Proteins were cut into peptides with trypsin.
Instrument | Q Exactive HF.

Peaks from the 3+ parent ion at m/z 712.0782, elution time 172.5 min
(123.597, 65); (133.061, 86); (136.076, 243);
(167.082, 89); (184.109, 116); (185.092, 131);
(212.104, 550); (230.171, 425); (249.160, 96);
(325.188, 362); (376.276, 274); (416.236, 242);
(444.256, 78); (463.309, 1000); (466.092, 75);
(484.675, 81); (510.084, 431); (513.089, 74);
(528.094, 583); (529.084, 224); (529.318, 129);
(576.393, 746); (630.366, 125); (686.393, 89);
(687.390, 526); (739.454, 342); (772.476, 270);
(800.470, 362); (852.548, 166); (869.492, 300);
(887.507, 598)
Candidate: [+229.1629]-ADLTGISPSPNLYLSK[+229.1629] (prob. 99%)
Precursor mass error: +1.9 ppm
Matched peaks: 463.309 (y2), 576.393 (y3), 887.507 (b7), 212.104 (int PN), 687.390 (b5), 230.171 (tag ion), 800.470 (b6), 325.188 (int PNL), 739.454 (y4), 869.492 (b7-H2O), 376.276 (y1), 772.476 (a6), 136.076 (Imm-Y), 416.236 (b2), 852.548 (y5), 185.092 (int SP), 529.318 (b3), 630.366 (b4), 184.109 (int PN-CO), 167.082 (int SP-H2O)